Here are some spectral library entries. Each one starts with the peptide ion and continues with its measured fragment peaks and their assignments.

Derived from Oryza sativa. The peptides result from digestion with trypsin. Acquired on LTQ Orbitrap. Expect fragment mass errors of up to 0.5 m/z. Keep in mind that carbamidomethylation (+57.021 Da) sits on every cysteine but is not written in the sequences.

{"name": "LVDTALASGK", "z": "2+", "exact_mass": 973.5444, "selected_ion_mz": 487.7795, "mz_values": [762.26, 478.75, 213.02, 475.18, 185.09, 647.36, 362.32, 291.21, 546.38, 613.41, 744.44, 684.12, 429.31, 861.31, 763.30, 500.31, 328.13, 548.49, 415.30, 771.06, 469.35, 480.39, 416.39, 401.04, 409.02, 470.10, 454.19, 479.49, 610.98, 245.18], "intensity_values": [1.000, 0.344, 0.142, 0.091, 0.081, 0.076, 0.053, 0.053, 0.043, 0.042, 0.041, 0.035, 0.034, 0.029, 0.029, 0.028, 0.028, 0.026, 0.017, 0.017, 0.016, 0.014, 0.014, 0.012, 0.012, 0.012, 0.011, 0.011, 0.011, 0.010], "annotation": ["y8", "p-18(2+)", "b2", "y5", "a2", "y7", "y4", "y3", "y6", "b6", "y8-18", "b7", "b4", "y9", "y8 13C", "b5", "b3", "", "", "", "", "", "", "", "", "", "", "", "", ""]}
How sure: high, 99%

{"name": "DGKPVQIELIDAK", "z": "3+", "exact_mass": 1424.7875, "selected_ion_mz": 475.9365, "mz_values": [313.15, 625.33, 434.14, 559.34, 446.26, 688.29, 801.33, 369.63, 401.35, 490.73, 547.33, 304.44, 738.30, 434.74, 867.36, 333.24, 497.25, 604.94, 626.47, 344.61, 290.51, 283.10, 464.09, 802.58, 563.54, 689.49, 680.21, 425.29, 301.12, 567.16, 218.27, 438.08, 425.92, 465.27, 243.02, 560.27, 739.38, 355.61, 420.00, 447.44], "intensity_values": [1.000, 0.894, 0.774, 0.738, 0.723, 0.688, 0.663, 0.351, 0.304, 0.301, 0.222, 0.215, 0.207, 0.200, 0.200, 0.196, 0.174, 0.171, 0.154, 0.131, 0.128, 0.127, 0.127, 0.125, 0.123, 0.117, 0.113, 0.102, 0.100, 0.089, 0.084, 0.075, 0.069, 0.068, 0.068, 0.067, 0.066, 0.064, 0.063, 0.063], "annotation": ["b6(2+)", "b6", "b8(2+)", "y5", "y4", "y6", "y7", "b7(2+)", "y7(2+)", "b9(2+)", "b10(2+)", "", "b7", "", "b8", "y3", "b5", "b11(2+)", "b6 13C", "y6(2+)", "", "b3-18", "", "", "y10(2+)", "", "", "b8-18(2+)", "b3", "", "y2", "", "", "", "", "y5 13C", "b7 13C", "", "", "y4 13C"]}
How sure: high, 99%